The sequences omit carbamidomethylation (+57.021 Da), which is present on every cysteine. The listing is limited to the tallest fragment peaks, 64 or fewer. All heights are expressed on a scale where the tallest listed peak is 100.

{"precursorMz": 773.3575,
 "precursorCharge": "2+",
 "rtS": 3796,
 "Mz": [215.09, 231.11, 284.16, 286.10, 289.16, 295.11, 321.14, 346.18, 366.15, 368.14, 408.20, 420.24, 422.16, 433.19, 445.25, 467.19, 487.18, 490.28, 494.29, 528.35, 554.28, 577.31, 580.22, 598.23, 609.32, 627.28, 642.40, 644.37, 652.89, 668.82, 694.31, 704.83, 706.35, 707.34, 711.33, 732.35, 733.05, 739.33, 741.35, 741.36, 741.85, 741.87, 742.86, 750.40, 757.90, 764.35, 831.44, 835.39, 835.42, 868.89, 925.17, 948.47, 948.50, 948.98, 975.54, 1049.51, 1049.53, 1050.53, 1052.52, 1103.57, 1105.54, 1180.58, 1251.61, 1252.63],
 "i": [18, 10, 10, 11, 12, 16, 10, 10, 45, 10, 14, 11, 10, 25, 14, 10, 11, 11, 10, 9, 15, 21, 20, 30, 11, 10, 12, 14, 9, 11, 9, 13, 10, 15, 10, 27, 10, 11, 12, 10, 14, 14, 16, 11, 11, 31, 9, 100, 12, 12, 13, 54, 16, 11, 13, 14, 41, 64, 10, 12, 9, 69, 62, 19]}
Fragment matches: 231.11 is b2-64; 295.11 is b2; 346.18 is int MTL; 366.15 is b3; 433.19 is b4-64; 490.28 is y4; 577.31 is y5; 580.22 is b5-18; 598.23 is b5; 706.35 is y6; 711.33 is b6; 764.35 is p-18(2+); 835.39 is y7; 948.47 is y8; 1049.53 is y9; 1180.58 is y10; 1251.61 is y11
Candidates, best first: {"M[+15.9949]FAMTLEESAMLR": 0.99}
Modifications: oxidation on M1; Elemental formula: C65H108N16O21S3; Explained intensity: 47%; Bond coverage: 8 of 12; Source protein: Nck-associated protein 1-like (NCKAP1L, P55160); Species: Homo sapiens; Order not shown by the fragments: M1-F2, A10-R13

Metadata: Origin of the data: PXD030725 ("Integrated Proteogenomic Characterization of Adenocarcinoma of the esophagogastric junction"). Organism: Homo sapiens. Protease: trypsin. Acquired on autoflex.